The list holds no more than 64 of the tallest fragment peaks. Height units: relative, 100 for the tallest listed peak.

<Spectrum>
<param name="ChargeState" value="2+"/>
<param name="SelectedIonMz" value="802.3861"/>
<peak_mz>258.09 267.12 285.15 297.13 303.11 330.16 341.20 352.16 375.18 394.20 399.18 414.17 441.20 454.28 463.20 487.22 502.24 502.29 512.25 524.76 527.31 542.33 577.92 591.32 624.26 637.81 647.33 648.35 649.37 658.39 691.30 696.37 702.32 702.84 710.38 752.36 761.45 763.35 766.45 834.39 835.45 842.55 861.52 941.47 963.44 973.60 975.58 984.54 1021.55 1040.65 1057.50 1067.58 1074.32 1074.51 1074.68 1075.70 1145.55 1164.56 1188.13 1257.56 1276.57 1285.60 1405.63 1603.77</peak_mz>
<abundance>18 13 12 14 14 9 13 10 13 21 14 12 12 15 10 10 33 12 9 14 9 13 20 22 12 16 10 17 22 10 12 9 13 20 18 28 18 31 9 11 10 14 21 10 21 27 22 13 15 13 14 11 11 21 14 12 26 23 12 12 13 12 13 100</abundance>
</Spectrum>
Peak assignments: 691.30 [y5+]; 502.24 [y8++ +QLA]; 1074.51 [y9+ +A]; 1145.55 [y10+ +A]; 702.32 [y12++ +EE]; 330.16 [b3+ +TVE]; 1257.56 [y11-NH3+]; 441.20 [b4-H2O+]
Putative peptide: TVEEAAQLALDYMK plus a sodium ion in place of a proton (+21.982 Da), site not determined 0.40
Neutral mass: 1602.758 Da

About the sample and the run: The origin of the sample is Mus musculus. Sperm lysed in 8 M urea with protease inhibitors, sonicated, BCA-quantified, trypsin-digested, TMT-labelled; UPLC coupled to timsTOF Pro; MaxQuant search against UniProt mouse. Experimental condition: material: sperm from caudal epididymis; time: 8 weeks old; multiplexed genotypes: Tmem232 knockout and wild type. The peptides come from proteins digested with trypsin. Spectra from timsTOF Pro. Fragments with a clear isotope pattern were recalculated as singly charged ions.